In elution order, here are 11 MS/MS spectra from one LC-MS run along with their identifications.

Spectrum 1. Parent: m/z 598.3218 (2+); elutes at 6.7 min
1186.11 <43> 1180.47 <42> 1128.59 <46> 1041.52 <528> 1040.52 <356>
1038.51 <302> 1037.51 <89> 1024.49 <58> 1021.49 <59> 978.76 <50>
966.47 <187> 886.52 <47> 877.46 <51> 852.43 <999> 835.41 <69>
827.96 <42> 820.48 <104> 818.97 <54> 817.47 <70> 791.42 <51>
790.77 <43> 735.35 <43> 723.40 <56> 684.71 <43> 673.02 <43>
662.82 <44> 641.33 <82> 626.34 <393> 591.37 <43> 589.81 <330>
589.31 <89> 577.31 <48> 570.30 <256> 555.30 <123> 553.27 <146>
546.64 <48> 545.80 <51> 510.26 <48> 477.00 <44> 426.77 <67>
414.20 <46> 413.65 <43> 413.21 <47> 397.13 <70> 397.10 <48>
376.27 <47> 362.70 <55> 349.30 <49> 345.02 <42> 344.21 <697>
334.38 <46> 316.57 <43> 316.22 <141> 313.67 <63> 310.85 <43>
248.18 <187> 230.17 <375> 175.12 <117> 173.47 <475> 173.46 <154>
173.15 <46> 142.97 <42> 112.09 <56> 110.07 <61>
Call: [TMT6plex]-NPNAPPGSGR
Certainty: 0.99
Labelled peaks:
mz,ion
112.09,imm(R-17)
175.12,y_1
230.17,whole tag
316.22,a_1
344.21,b_1
553.27,y_6-17
555.30,b_3
570.30,y_6
589.31,prec-18^2
589.81,prec-17^2
626.34,b_4
641.33,y_7
723.40,b_5
835.41,y_9-17
852.43,y_9
877.46,b_7

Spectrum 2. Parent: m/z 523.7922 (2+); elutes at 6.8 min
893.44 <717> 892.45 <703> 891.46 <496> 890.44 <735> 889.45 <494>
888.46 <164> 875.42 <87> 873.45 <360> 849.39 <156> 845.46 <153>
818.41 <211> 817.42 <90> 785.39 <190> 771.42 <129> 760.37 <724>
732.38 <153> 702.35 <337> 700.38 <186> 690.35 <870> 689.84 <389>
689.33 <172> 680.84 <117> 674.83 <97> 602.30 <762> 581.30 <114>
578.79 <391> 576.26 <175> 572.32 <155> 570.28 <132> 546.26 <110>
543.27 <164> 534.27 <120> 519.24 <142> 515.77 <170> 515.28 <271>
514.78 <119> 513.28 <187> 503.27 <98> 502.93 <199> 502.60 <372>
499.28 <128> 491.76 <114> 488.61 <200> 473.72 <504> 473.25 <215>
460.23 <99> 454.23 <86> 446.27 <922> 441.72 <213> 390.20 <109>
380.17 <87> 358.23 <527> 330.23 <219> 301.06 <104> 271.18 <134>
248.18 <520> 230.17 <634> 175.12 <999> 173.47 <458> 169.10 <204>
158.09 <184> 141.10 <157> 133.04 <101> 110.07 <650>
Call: [TMT6plex]-NEVQATR
Certainty: 0.90
Labelled peaks:
mz,ion
158.09,y_1-17
175.12,y_1
230.17,whole tag
473.25,b_2
514.78,prec-18^2
515.28,prec-17^2
572.32,b_3
700.38,b_4
771.42,b_5

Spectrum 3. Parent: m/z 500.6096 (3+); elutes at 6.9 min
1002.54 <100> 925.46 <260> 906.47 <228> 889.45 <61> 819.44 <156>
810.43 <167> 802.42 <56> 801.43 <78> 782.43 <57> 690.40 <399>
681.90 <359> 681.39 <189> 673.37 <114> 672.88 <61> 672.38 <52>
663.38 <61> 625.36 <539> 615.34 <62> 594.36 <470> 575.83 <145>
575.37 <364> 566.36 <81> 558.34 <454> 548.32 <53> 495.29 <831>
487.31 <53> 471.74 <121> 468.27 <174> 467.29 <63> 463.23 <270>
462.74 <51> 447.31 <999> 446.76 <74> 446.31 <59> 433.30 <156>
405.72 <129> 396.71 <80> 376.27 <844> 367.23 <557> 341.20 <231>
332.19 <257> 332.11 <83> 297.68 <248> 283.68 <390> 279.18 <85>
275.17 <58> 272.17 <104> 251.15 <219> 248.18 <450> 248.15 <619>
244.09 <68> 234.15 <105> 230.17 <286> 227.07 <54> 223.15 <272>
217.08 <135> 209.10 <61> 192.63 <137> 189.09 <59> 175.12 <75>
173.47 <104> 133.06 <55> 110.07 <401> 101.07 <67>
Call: [TMT6plex]-HQVSEDQAK[TMT6plex]
Certainty: 0.99
Labelled peaks:
mz,ion
101.07,imm(Q)
110.07,imm(H)
189.09,int(SE-28)
217.08,int(SE)
230.17,whole tag
244.09,int(DQ)
248.15,b_2^2
297.68,b_3^2
332.11,int(SED)
332.19,b_4-18^2
341.20,b_4^2
367.23,b_1
376.27,y_1
396.71,b_5-18^2
405.72,b_5^2
447.31,y_2
463.23,b_6^2
467.29,a_2
495.29,b_2
558.34,y_3-17
566.36,a_3
575.37,y_3
594.36,b_3
663.38,b_4-18
672.38,y_4-18
673.37,y_4-17
681.39,b_4
690.40,y_4
782.43,a_5
801.43,y_5-18
802.42,y_5-17
810.43,b_5
819.44,y_5
906.47,y_6
925.46,b_6

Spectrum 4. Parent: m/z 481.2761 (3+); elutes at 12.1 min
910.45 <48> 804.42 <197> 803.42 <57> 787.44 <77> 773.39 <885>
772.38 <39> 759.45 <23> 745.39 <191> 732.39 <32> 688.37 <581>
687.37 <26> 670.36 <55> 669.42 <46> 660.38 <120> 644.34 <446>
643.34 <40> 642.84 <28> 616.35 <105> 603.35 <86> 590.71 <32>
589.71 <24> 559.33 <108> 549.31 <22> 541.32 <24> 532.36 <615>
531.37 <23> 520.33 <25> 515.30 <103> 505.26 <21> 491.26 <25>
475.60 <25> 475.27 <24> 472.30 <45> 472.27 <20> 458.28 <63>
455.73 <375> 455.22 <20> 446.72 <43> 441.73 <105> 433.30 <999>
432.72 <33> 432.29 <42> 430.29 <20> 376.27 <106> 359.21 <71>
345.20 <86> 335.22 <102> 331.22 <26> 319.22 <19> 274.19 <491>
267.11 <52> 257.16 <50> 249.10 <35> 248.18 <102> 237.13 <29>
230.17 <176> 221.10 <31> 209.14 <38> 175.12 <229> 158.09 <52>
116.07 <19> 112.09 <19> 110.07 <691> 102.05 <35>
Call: [TMT6plex]-DIGEEHVGK[TMT6plex]
Certainty: 0.90
Labelled peaks:
mz,ion
102.05,imm(E)
110.07,imm(H)
209.14,int(HV-28)
230.17,whole tag
237.13,int(HV)
249.10,int(EH-18)
267.11,int(EH)
335.22,y_4^2
345.20,b_1
376.27,y_1
430.29,a_2
433.30,y_2
446.72,b_6-18^2
455.73,b_6^2
458.28,b_2
475.27,prec-18^3
475.60,prec-17^3
505.26,b_7^2
515.30,b_3
532.36,y_3
549.31,y_8^2
616.35,a_4
644.34,b_4
669.42,y_4
745.39,a_5
773.39,b_5
910.45,b_6

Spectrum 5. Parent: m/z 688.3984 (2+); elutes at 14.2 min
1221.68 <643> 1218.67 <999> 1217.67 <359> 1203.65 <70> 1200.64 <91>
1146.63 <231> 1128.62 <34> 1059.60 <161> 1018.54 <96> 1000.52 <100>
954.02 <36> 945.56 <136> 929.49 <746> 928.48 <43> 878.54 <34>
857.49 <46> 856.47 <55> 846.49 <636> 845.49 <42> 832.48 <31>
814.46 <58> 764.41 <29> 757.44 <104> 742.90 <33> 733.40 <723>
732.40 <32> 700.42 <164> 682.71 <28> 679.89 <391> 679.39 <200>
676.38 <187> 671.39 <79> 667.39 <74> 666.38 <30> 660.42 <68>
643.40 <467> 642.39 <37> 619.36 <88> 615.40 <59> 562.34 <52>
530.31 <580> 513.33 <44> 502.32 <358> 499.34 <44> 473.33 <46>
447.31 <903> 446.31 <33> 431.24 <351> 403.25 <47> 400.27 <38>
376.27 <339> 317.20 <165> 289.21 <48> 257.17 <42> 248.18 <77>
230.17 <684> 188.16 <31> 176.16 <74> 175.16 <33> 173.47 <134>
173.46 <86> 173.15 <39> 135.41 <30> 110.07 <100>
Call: [TMT6plex]-SNVLGGGDAK[TMT6plex]
Certainty: 0.99
Labelled peaks:
mz,ion
230.17,whole tag
289.21,a_1
317.20,b_1
376.27,y_1
403.25,a_2
431.24,b_2
447.31,y_2
502.32,a_3
530.31,b_3
562.34,y_3
615.40,a_4
619.36,y_4
643.40,b_4
676.38,y_5
679.39,prec-18^2
679.89,prec-17^2
700.42,b_5
733.40,y_6
757.44,b_6
814.46,b_7
846.49,y_7
929.49,b_8
945.56,y_8
1000.52,b_9
1059.60,y_9

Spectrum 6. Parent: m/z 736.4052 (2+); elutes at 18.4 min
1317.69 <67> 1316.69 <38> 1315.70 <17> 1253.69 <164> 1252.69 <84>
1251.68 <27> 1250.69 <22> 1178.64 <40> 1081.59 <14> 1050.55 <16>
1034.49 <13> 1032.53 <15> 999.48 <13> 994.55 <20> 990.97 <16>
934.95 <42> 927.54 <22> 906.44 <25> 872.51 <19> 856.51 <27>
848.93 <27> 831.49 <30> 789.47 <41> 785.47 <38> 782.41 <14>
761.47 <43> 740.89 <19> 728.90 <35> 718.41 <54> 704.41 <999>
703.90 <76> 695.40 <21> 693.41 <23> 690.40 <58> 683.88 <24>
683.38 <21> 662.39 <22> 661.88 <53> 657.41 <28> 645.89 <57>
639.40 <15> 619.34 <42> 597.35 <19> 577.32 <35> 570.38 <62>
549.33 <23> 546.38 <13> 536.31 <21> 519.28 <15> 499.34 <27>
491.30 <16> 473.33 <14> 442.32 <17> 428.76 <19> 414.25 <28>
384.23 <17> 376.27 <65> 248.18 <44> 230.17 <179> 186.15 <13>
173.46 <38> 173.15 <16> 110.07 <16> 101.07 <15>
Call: [TMT6plex]-PSYIVM[Oxidation]C[Carbamidomethyl]K[TMT6plex]
Certainty: 0.90
Labelled peaks:
mz,ion
230.17,whole tag
376.27,y_1
414.25,b_2
519.28,y_2-17
536.31,y_2
549.33,a_3
577.32,b_3
619.34,y_3-64
690.40,b_4
704.41,prec-64^2
718.41,y_4-64
761.47,a_5
782.41,y_4
789.47,b_5
831.49,y_5-64
872.51,b_6-64
994.55,y_6-64
1032.53,b_7-64
1081.59,y_7-64

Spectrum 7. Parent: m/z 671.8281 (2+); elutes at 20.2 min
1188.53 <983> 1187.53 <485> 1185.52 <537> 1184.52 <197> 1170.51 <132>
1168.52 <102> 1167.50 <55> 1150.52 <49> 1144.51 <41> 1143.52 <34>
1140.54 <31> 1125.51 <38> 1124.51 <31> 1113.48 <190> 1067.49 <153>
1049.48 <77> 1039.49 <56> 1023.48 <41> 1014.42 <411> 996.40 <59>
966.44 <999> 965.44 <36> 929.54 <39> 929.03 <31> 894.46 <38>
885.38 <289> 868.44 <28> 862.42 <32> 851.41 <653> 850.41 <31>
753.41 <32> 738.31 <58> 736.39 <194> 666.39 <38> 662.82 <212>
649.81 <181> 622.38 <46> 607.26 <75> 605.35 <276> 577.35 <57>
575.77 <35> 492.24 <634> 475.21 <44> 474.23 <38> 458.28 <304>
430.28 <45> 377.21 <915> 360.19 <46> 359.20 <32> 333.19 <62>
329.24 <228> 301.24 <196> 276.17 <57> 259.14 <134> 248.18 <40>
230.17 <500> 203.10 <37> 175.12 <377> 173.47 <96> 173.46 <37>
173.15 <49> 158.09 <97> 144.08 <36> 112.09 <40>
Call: [TMT6plex]-VEFMDDTTR
Certainty: 0.99
Labelled peaks:
mz,ion
112.09,imm(R-17)
158.09,y_1-17
175.12,y_1
203.10,int(TT)
230.17,whole tag
259.14,y_2-17
276.17,y_2
301.24,a_1
329.24,b_1
359.20,y_3-18
360.19,y_3-17
377.21,y_3
430.28,a_2
458.28,b_2
474.23,y_4-18
475.21,y_4-17
492.24,y_4
577.35,a_3
605.35,b_3
607.26,y_5
662.82,prec-18^2
736.39,b_4
738.31,y_6
851.41,b_5
885.38,y_7
966.44,b_6
996.40,y_8-18
1014.42,y_8
1039.49,a_7
1049.48,b_7-18
1067.49,b_7
1150.52,b_8-18

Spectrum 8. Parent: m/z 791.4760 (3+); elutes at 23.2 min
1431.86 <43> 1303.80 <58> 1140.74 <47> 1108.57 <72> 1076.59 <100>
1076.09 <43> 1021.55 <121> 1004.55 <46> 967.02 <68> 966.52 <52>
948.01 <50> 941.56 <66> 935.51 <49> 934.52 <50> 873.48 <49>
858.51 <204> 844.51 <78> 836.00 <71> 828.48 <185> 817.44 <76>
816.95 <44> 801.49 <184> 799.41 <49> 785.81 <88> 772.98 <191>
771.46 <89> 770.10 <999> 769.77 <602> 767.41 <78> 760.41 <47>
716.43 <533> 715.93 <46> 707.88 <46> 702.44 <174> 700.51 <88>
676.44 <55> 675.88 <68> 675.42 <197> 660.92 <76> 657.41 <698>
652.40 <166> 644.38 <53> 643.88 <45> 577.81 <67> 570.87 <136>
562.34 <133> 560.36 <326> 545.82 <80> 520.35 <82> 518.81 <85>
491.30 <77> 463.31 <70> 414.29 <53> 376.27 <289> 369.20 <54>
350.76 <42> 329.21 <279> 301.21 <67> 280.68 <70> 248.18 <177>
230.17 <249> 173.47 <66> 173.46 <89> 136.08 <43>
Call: [TMT6plex]-LK[TMT6plex]PLETYQLGNPPSK[TMT6plex]
Certainty: 0.99
Labelled peaks:
mz,ion
136.08,imm(Y)
230.17,whole tag
280.68,y_3^2
329.21,y_4^2
350.76,b_2^2
376.27,y_1
463.31,y_2
520.35,b_5^2
560.36,y_3
570.87,b_6^2
652.40,b_7^2
657.41,y_4
700.51,b_2
716.43,b_8^2
771.46,y_5
772.98,b_9^2
785.81,prec-17^3
801.49,b_10^2
828.48,y_6
858.51,b_11^2
941.56,y_7
1140.74,b_6
1303.80,b_7
1431.86,b_8

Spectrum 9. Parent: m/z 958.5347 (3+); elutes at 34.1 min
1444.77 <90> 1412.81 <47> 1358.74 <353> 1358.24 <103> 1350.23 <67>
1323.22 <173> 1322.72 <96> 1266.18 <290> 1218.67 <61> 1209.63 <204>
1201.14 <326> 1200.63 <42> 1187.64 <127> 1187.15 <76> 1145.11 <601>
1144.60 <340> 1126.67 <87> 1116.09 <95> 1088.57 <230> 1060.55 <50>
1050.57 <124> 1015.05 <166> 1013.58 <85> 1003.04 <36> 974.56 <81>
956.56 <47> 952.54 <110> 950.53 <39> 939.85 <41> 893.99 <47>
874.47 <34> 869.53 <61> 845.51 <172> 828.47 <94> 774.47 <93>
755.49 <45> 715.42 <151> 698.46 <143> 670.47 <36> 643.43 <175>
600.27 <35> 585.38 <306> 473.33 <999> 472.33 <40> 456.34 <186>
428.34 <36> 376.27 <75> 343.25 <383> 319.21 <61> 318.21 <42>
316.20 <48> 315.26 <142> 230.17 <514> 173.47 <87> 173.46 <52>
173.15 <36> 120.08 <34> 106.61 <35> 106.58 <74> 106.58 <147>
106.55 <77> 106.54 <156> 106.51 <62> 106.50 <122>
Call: [TMT6plex]-LIEIGNSGIFRPEMLEAMGLPK[TMT6plex]
Certainty: 0.99
Labelled peaks:
mz,ion
120.08,imm(F)
230.17,whole tag
315.26,a_1
343.25,b_1
376.27,y_1
428.34,a_2
456.34,b_2
473.33,y_2
585.38,b_3
600.27,int(PEMLE)
643.43,y_4
670.47,a_4
698.46,b_4
715.42,b_11^2
755.49,b_5
774.47,y_5
828.47,b_13^2
845.51,y_6
869.53,b_6
874.47,y_13^2
893.99,b_14^2
950.53,b_15^2
952.54,prec-18^3
956.56,b_7
974.56,y_7
1003.04,y_16^2
1013.58,b_8
1015.05,b_16^2
1050.57,b_17^2
1088.57,y_18^2
1116.09,b_18^2
1126.67,b_9
1144.60,b_19^2
1145.11,y_19^2
1200.63,y_20-18^2
1201.14,b_20^2
1209.63,y_20^2
1218.67,y_9
1266.18,y_21^2
1412.81,b_11-17
1444.77,y_11

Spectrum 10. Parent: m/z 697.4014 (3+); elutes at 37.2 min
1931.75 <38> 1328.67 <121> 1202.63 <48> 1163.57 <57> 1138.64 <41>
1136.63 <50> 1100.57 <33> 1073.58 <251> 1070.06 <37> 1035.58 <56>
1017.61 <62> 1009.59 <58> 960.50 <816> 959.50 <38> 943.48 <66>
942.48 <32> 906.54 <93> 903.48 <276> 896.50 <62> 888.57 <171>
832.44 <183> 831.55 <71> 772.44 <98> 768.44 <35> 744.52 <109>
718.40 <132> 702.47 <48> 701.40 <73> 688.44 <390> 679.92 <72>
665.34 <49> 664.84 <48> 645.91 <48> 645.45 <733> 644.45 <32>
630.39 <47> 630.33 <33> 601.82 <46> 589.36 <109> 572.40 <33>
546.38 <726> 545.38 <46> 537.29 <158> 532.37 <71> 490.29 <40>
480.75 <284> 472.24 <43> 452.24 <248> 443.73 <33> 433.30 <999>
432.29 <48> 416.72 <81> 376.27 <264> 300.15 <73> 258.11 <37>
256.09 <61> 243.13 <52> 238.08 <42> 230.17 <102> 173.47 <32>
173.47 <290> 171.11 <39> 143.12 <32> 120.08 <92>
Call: [TMT6plex]-M[Oxidation]IVENAGLEGSVVIGK[TMT6plex]
Certainty: 0.99
Labelled peaks:
mz,ion
143.12,int(GL-28)
171.11,int(GL)
230.17,whole tag
243.13,int(LE)
300.15,int(GLE)
376.27,y_1
433.30,y_2
490.29,b_2
546.38,y_3
589.36,b_3
645.45,y_4
718.40,b_4
768.44,b_5-64
831.55,y_6
832.44,b_5
888.57,y_7
896.50,b_7-64
903.48,b_6
942.48,b_7-18
943.48,b_7-17
960.50,b_7
1009.59,b_8-64
1017.61,y_8
1073.58,b_8
1138.64,b_9-64
1202.63,b_9
1328.67,b_11-18

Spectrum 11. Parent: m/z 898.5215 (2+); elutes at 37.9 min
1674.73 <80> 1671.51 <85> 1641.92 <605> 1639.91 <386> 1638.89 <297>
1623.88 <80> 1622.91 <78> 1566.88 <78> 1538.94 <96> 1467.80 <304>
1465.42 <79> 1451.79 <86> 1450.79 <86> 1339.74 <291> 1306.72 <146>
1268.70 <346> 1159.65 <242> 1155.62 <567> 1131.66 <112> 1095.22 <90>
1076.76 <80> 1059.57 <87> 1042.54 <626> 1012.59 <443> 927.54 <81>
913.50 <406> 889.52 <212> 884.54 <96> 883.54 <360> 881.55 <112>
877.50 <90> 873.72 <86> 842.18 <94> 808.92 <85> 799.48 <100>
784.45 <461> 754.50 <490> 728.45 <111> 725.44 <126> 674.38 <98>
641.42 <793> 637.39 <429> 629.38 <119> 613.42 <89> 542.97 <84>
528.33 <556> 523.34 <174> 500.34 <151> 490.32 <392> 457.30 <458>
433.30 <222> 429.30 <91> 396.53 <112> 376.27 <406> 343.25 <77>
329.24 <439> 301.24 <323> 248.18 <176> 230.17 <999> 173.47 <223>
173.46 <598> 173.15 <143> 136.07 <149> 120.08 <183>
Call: [TMT6plex]-VQALIEEFFGGK[TMT6plex]
Certainty: 0.99
Labelled peaks:
mz,ion
120.08,imm(F)
230.17,whole tag
301.24,a_1
329.24,b_1
376.27,y_1
429.30,a_2
433.30,y_2
457.30,b_2
490.32,y_3
500.34,a_3
528.33,b_3
613.42,a_4
637.39,y_4
641.42,b_4
754.50,b_5
784.45,y_5
883.54,b_6
889.52,prec-18^2
913.50,y_6
1012.59,b_7
1042.54,y_7
1131.66,a_8
1155.62,y_8
1159.65,b_8
1268.70,y_9
1306.72,b_9
1339.74,y_10
1450.79,y_11-17
1451.79,y_11-17+i
1467.80,y_11

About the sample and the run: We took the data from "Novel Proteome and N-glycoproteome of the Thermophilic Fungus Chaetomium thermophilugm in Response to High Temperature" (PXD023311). This one is from Thermochaetoides thermophila. enzyme=trypsin. Instrument used: Q Exactive Plus. Fragmentation used: HCD.